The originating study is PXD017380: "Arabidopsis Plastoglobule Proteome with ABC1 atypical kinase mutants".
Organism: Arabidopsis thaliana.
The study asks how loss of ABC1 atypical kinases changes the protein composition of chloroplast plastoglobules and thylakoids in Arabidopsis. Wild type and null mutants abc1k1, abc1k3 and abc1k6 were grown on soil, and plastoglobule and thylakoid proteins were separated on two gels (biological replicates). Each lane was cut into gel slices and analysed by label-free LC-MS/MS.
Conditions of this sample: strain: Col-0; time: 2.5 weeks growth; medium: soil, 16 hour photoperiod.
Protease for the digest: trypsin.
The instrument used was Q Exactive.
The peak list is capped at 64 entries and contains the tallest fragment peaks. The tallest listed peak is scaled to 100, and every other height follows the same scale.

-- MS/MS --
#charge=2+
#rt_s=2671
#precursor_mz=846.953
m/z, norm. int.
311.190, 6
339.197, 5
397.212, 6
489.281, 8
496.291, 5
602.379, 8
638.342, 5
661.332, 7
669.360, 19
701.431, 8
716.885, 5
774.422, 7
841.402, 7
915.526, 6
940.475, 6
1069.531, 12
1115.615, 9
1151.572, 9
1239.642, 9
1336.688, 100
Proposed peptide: VGTVPGIEVGDIFFSR
How sure: 90%
Modifications: none
Formula: C78H121N19O23
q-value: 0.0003
Neutral mass: 1691.891 Da
Order not shown by the fragments: V1-V4, G6-I7, V9-D11, I12-R16
Assigned peaks:
* 669.36 = y(5)
* 940.48 = y(8)
* 1069.53 = y(9)
* 1239.64 = y(11)
* 1336.69 = y(12)
* 339.20 = b(4)-H2O